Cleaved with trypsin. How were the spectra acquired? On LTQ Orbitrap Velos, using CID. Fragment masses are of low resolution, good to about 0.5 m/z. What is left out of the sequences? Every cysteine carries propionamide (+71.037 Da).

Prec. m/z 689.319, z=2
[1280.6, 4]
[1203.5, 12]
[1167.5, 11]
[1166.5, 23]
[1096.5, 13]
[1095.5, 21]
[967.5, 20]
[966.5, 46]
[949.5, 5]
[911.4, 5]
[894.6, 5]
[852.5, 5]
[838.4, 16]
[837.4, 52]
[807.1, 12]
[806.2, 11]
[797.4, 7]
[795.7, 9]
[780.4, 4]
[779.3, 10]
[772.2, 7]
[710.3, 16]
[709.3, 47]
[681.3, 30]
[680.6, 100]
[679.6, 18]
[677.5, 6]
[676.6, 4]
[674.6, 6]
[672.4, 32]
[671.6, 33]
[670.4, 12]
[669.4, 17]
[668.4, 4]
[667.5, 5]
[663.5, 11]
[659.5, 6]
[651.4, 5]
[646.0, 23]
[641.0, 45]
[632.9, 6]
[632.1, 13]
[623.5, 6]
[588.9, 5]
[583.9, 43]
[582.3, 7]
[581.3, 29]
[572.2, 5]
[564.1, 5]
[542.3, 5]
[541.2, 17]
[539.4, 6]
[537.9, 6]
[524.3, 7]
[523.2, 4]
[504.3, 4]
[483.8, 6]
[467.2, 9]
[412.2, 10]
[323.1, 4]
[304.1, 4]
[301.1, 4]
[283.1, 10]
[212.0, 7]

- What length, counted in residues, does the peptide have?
  11 residues.

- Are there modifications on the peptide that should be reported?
  Modifications to report: none.

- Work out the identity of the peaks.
  304.1 is y(2) +ER, 467.2 is y(3) +Y, 581.3 is y(4) +N, 709.3 is y(5) +Q, 837.4 is y(6) +K, 966.5 is y(7) +E, 483.8 is y(7)(2+), 1095.5 is y(8) +E, 1166.5 is y(9) +A, 583.9 is y(9)(2+), 1280.6 is y(10) +N, 641.0 is y(10)(2+), 212.0 is b(2) +PN, 283.1 is b(3) +A, 412.2 is b(4) +E, 541.2 is b(5) +E, 669.4 is b(6) +K, 797.4 is b(7) +Q, 911.4 is b(8) +N, 1203.5 is b(10) +YE, 949.5 is y(7)-17, 523.2 is b(5)-18, 524.3 is b(5)-17, 651.4 is b(6)-18, 779.3 is b(7)-18, 680.6 is precursor-18(2+), 542.3 is b(5) isotope, 582.3 is y(4) isotope, 710.3 is y(5) isotope, 838.4 is y(6) isotope, 967.5 is y(7) isotope, 1096.5 is y(8) isotope, 1167.5 is y(9) isotope

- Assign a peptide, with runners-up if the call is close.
  PNAEEKQNYER
Estimated confidence: 0.90
Lower-ranked matches: nothing close

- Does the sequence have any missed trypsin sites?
  The chain stayed uncut after K6, which makes 1.

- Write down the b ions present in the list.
  b2, b3, b4, b5, b6, b7, b8 and b10.

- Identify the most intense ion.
  The peak at m/z 680.6 is assigned to precursor-18(2+), which represents the whole peptide after loss of water.

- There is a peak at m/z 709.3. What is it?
  The ion y(5) gives the peak at m/z 709.3; it corresponds to the last 5 residues (QNYER), charge 1+.